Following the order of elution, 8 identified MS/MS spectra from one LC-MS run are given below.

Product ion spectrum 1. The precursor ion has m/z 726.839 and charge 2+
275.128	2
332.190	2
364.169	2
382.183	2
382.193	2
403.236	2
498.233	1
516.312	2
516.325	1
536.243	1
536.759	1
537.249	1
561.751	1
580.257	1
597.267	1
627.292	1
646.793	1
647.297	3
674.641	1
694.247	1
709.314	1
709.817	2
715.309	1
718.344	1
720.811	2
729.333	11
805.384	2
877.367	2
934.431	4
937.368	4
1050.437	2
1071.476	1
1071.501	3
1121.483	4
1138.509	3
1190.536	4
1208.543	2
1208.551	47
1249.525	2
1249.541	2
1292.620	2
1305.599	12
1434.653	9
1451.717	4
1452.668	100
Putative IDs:
* FPHHEC(cam)EIAQGK (99%)
Explained intensity: 74% | Taxon: Chryseobacterium nematophagum
Explained peaks: 332.19 [y3]; 382.18 [b3]; 403.24 [y4]; 516.31 [y5]; 536.24 [y9++]; 805.38 [y7]; 934.43 [y8]; 937.37 [b7]; 1050.44 [b8]; 1071.48 [y9]; 1121.48 [b9]; 1190.54 [y10-H2O]; 1208.55 [y10]; 1249.54 [b10]; 1305.60 [y11]; 1452.67 [precursor]

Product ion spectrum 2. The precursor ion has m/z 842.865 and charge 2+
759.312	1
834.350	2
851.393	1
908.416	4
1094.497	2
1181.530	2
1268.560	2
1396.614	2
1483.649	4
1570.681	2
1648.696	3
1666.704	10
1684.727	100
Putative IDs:
* NSSQSSWGTNDDMKK (99%)
Explained intensity: 89%
Explained peaks: 759.31 [b7-H2O]; 851.39 [y7]; 908.42 [y8]; 1094.50 [y9]; 1181.53 [y10]; 1268.56 [y11]; 1396.61 [y12]; 1483.65 [y13]; 1570.68 [y14]; 1684.73 [precursor]

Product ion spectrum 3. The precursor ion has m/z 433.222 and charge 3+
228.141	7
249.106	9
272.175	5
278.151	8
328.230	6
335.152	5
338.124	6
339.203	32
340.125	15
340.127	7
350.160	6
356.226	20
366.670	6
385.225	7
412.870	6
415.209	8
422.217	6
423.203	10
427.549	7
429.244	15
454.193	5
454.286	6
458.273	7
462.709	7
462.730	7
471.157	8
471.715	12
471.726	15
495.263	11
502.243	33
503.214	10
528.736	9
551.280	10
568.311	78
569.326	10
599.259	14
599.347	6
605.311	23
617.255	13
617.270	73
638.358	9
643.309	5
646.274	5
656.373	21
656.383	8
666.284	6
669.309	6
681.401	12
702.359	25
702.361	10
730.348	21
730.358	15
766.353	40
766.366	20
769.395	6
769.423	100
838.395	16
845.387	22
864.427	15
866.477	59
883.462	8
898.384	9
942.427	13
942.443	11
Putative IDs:
* KLNPDLDSHMK (99%)
Explained intensity: 40%
Explained peaks: 278.15 [y2]; 328.23 [a3]; 339.20 [b3-NH3]; 340.13 [int(DSH)]; 356.23 [b3]; 415.21 [y3]; 423.20 [y7++]; 427.55 [precursor-NH3+++]; 462.71 [y8-H2O++]; 471.73 [y8++]; 502.24 [y4]; 528.74 [y9++]; 551.28 [b5-NH3]; 568.31 [b5]; 599.26 [y5-H2O]; 617.27 [y5]; 681.40 [b6]; 730.36 [y6]; 845.39 [y7]; 883.46 [b8]; 942.44 [y8]

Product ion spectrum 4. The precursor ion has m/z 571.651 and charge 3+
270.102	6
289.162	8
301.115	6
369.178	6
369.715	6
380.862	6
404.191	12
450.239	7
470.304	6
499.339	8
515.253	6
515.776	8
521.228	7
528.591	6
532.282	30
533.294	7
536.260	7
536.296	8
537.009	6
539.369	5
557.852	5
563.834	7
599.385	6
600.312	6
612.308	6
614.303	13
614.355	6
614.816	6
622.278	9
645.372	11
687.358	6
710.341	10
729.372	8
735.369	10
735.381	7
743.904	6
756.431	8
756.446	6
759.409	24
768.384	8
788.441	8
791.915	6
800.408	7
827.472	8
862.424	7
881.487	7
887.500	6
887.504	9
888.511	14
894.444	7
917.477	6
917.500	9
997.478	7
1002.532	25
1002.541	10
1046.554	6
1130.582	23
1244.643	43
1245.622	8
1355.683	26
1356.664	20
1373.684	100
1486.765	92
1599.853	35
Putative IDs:
* LLIENGADKNIKDNR (99%)
Explained intensity: 61% | Taxon: Chryseobacterium nematophagum
Explained peaks: 289.16 [y2]; 301.12 [int(ENG)]; 404.19 [y3]; 515.25 [y4-NH3]; 532.28 [y4]; 614.30 [y11-NH3++]; 645.37 [y5]; 735.37 [y13-NH3++]; 759.41 [y6]; 791.92 [y14-NH3++]; 887.50 [y7]; 1002.53 [y8]; 1130.58 [y10]; 1244.64 [y11]; 1355.68 [y12-H2O]; 1356.66 [y12-NH3]; 1373.68 [y12]; 1486.77 [y13]; 1599.85 [y14]

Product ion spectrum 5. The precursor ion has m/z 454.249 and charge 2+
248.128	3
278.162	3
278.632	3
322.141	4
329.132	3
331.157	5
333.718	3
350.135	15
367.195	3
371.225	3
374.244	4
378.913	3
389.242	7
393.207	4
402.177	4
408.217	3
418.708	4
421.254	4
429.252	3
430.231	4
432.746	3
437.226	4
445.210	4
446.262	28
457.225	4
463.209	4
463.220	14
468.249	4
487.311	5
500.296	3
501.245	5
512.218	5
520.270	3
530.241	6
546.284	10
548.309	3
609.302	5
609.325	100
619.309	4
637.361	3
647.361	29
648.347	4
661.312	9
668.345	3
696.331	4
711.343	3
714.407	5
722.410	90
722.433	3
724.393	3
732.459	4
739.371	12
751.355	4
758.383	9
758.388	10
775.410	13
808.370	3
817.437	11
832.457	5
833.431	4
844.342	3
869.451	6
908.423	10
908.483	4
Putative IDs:
* GQIYGEIK (95%)
Explained intensity: 50%
Explained peaks: 350.14 [int(YGE)]; 371.23 [y3-H2O]; 389.24 [y3]; 445.21 [b4-NH3]; 446.26 [y4]; 463.22 [int(IYGE)]; 501.25 [b5-H2O]; 609.33 [y5]; 722.41 [y6]; 832.46 [y7-H2O]; 833.43 [y7-NH3]

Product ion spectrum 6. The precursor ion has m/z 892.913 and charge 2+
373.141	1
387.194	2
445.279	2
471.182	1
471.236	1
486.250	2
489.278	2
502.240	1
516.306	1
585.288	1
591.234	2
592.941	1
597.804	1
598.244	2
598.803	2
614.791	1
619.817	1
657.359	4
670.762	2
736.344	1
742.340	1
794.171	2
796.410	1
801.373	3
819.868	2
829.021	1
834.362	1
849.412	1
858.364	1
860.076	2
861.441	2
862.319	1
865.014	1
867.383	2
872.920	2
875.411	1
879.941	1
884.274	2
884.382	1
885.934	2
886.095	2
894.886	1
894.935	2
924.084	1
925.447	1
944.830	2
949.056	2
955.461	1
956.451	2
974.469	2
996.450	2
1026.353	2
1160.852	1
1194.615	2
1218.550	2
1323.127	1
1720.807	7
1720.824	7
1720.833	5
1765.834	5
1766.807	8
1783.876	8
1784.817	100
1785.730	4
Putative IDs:
* SPENYKDFM(ox)PDGLQK (90%)
Explained intensity: 49% | Taxon: Chryseobacterium nematophagum
Explained peaks: 445.28 [y4]; 591.23 [b5]; 597.80 [y10++]; 657.36 [y6]; 736.34 [y12++]; 819.87 [b14++]; 834.36 [b7]; 849.41 [y14++]; 884.38 [precursor-NH3++]; 1784.82 [precursor]

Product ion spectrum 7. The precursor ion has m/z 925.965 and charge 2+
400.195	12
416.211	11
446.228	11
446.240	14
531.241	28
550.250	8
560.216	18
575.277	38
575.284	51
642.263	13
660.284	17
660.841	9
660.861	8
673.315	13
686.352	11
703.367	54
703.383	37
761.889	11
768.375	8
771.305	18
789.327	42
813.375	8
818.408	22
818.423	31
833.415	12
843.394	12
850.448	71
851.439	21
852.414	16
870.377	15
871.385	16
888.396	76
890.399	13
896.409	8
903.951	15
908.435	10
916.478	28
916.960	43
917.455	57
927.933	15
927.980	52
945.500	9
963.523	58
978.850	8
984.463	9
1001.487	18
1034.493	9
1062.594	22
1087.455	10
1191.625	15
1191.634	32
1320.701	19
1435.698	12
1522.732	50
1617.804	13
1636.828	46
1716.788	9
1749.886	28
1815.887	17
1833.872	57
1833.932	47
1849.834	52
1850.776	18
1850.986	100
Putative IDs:
* TNISDEEVIFKEQNGK (99%)
Explained intensity: 51% | Taxon: Chryseobacterium nematophagum
Explained peaks: 416.21 [b4]; 446.24 [y4]; 531.24 [b5]; 575.28 [y5]; 642.26 [b6-H2O]; 660.28 [b6]; 660.84 [y11++]; 686.35 [y6-NH3]; 703.37 [y6]; 771.31 [b7-H2O]; 789.33 [b7]; 818.41 [y14++]; 833.42 [y7-NH3]; 850.45 [y7]; 870.38 [b8-H2O]; 871.39 [b8-NH3]; 888.40 [b8]; 916.96 [precursor-H2O++]; 917.46 [precursor-NH3++]; 945.50 [y8-H2O]; 963.52 [y8]; 984.46 [b9-NH3]; 1001.49 [b9]; 1062.59 [y9]; 1191.63 [y10]; 1320.70 [y11]; 1435.70 [y12]; 1522.73 [y13]; 1617.80 [y14-H2O]; 1749.89 [y15]

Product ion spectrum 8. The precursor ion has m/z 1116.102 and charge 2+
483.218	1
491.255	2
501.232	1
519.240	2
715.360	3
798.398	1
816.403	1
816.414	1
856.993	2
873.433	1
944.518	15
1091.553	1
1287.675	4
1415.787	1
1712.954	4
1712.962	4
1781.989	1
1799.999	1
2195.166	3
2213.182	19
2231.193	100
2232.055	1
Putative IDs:
* AASTTSPVTGSITIPATALSGATR (90%)
Explained intensity: 82%
Explained peaks: 491.26 [y5]; 501.23 [b6-H2O]; 519.24 [b6]; 715.36 [b8]; 798.40 [b9-H2O]; 816.41 [b9]; 856.99 [y18++]; 873.43 [b10]; 944.52 [y10]; 1287.68 [b14]; 1415.79 [y15]; 1712.95 [y18]; 1781.99 [y19-H2O]; 1800.00 [y19]; 2231.19 [precursor]

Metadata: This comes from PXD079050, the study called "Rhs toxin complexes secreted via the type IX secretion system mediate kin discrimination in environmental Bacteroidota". Source species: Chryseobacterium nematophagum. Conditions of this sample: material: culture supernatant (secreted proteins); genotype: wild type; time: overnight culture; extract: TCA precipitation. Proteins were cut into peptides with trypsin. Recorded on timsTOF HT.